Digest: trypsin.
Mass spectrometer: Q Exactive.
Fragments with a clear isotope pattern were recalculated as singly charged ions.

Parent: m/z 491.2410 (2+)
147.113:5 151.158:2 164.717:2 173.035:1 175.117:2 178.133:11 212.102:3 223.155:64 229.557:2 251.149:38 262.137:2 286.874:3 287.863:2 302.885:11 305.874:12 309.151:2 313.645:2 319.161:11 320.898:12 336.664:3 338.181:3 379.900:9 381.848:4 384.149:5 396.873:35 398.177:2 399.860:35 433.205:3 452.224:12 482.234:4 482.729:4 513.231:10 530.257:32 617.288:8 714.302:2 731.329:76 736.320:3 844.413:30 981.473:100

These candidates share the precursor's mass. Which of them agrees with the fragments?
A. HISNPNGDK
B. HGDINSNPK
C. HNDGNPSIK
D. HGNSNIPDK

A

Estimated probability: 0.99
Labelled peaks:
981.473  p
731.329  y7
223.155  a2
251.149  b2
530.257  y5
844.413  y8
452.224  b4
319.161  y3
513.231  y5-NH3
147.113  y1
384.149  internal PNGD
482.729  p-NH3^2
482.234  p-H2O^2
433.205  y4
212.102  internal NP
338.181  b3
714.302  y7-NH3
313.645  y6-H2O^2
262.137  y2